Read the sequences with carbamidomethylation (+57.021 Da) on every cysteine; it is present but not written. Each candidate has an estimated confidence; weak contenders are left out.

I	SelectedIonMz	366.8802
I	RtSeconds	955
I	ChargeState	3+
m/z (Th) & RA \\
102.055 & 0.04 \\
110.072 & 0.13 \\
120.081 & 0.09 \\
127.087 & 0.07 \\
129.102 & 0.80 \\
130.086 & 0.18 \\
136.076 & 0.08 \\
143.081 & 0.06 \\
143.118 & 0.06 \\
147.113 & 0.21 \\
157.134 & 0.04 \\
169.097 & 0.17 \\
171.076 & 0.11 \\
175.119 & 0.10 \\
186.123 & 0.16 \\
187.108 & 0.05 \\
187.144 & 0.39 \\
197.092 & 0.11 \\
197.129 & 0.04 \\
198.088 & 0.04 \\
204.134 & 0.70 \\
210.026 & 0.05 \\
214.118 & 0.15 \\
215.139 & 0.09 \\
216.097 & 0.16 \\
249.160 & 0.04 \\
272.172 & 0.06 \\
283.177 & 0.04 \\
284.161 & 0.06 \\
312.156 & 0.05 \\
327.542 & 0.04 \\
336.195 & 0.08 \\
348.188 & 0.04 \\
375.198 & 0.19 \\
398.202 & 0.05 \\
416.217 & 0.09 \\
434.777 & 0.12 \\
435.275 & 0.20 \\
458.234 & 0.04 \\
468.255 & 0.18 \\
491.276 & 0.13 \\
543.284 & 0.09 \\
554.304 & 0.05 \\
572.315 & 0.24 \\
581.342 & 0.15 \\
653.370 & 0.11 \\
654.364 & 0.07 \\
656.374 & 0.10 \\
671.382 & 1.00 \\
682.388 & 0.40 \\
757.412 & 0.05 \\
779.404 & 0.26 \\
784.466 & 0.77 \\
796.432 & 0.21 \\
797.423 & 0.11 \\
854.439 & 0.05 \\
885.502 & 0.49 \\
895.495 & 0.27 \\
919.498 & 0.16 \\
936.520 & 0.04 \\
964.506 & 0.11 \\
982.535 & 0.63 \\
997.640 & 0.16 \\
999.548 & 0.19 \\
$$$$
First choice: VNTLVRPDGK
Estimated confidence: 0.99
Mods: none | Molecular formula: C47H83N15O15 | Monoisotopic mass: 1097.6193 Da | Backbone bonds with an ion: 8 of 9 | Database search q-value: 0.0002 | Protein: Ribosomal protein L23, putative (ACA1_164710, L8GRL5) | Protein positions: 178-187 | Protein's organism: Acanthamoeba castellanii
Peak assignments: 671.382: y6 | 129.102: y1-H2O | 784.466: y7 | 204.134: y2 | 982.535: y9-NH3 | 187.144: internal-TL-CO | 895.495: b8 | 572.315: y5 | 147.113: y1 | 999.548: y9 | 130.086: y1-NH3 | 468.255: internal-VRPD | 216.097: internal-NT | 186.123: a2 | 214.118: b2 | 491.276: y9-H2O++ | 653.370: y6-H2O | 197.092: b2-NH3 | 416.217: y4 | 215.139: internal-TL | 336.195: y6++ | 187.108: y2-NH3 | 554.304: y5-H2O | 398.202: y4-H2O | 197.129: internal-TL-H2O | 198.088: internal-NT-H2O

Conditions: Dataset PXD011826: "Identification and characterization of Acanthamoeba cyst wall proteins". Sampled organism(s): Acanthamoeba castellanii str. Neff. The sample: strain: Neff; material: purified mature cyst walls. Proteins were digested with trypsin.